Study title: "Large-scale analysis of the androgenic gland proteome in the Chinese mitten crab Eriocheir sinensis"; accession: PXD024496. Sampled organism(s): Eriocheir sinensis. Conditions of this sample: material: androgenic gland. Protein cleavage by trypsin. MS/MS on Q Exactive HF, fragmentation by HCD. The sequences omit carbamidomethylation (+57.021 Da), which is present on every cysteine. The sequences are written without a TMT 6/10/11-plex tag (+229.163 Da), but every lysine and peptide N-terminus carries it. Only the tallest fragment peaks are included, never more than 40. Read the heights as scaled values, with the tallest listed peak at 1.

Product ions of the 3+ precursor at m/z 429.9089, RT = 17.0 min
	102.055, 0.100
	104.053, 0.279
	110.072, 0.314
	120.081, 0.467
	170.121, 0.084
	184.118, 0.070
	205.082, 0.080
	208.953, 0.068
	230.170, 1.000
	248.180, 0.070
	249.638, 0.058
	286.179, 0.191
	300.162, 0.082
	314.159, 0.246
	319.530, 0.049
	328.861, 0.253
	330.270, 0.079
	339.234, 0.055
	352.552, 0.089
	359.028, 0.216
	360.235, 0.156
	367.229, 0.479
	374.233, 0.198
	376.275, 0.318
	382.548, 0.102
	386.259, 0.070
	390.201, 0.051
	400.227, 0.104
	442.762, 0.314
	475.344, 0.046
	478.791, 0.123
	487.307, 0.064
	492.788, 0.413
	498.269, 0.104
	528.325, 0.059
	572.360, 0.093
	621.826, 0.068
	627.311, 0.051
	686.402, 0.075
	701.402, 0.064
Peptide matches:
1) HMQ(deam)KVDA, probability 0.95
Molecular formula: C50[13C]8H96N12[15N]2O16S
Monoisotopic mass: 1286.7059 Da
Backbone bonds with an ion: 5 of 6
Measured neutral mass: 1286.705 Da
Residues whose order the peaks leave open: D6-A7
Identified fragments: y2 205.08; b1 367.23; b1++ 184.12; b2 498.27; b2++ 249.64; b3 627.31; b3++ 314.16; b4++ 492.79; a1 339.23; int. KVD 572.36; int. Q(deam)KVD 701.40; M immonium 104.05; H immonium 110.07; intact tag 230.17